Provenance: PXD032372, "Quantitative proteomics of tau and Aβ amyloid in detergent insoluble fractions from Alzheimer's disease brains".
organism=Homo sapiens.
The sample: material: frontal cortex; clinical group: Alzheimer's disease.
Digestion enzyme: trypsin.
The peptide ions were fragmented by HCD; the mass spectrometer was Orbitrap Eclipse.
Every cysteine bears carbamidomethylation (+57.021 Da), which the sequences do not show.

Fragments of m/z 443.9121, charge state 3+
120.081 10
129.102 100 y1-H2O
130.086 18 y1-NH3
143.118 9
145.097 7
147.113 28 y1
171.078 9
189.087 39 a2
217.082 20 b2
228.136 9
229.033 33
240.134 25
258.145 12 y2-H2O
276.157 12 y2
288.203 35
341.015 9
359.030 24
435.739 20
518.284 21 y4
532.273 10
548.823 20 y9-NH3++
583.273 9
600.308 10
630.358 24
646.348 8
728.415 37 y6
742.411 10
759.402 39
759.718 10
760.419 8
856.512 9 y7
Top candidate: SEEKKPLLEEK
Estimated confidence: 99%
Modifications: none; Calculated mass: 1328.7187 Da; Error: -3.2 ppm; Share of listed intensity explained: 50%; Bond coverage: 6 of 10; Precursor neutral mass: 1328.714 Da; Residues the ladder does not order: S1-E2, E3-K4, P6-L7, L8-E9